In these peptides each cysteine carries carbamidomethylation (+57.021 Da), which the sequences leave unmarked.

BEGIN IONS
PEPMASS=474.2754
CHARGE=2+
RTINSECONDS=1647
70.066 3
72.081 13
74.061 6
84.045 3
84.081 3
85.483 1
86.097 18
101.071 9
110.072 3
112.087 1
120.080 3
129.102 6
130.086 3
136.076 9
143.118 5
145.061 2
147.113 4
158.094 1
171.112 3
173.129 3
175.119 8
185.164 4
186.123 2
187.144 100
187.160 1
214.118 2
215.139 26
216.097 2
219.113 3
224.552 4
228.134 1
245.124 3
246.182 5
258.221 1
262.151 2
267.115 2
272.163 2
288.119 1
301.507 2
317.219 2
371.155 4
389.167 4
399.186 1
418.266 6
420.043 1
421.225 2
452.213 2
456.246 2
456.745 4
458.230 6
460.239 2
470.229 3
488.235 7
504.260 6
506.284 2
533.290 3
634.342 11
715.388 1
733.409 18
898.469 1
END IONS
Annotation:
72.08 → V immonium
74.06 → a(1)
84.08 → K-NH3 immonium
86.10 → L/I immonium
129.10 → y(1)-H2O
130.09 → y(1)-NH3
143.12 → internal-AV-CO
147.11 → y(1)
171.11 → internal-AV
187.14 → a(2)
215.14 → b(2)
246.18 → y(2)
272.16 → internal-TAV
288.12 → internal-DTA
317.22 → y(3)
389.17 → internal-TDTA
418.27 → y(4)
533.29 → y(5)
634.34 → y(6)
733.41 → y(7)
Proposed peptides:
#1 TLVTDTAVK (confidence 99%)
Molecular formula: C41H74N10O15
Precursor error: +2.9 ppm
Backbone bonds with an ion: 7 of 8
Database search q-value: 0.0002
From protein: Thioesterase family protein (OGH68_27430, A0ABY6ICU6)
Location: 2-10
Protein's organism: Streptomyces peucetius
Precursor neutral mass: 946.536 Da

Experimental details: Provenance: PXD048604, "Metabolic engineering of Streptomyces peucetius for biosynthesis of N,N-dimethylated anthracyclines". Species sampled: Streptomyces peucetius subsp. caesius. Proteins were digested with trypsin. Spectra from Q Exactive HF, fragmentation method HCD.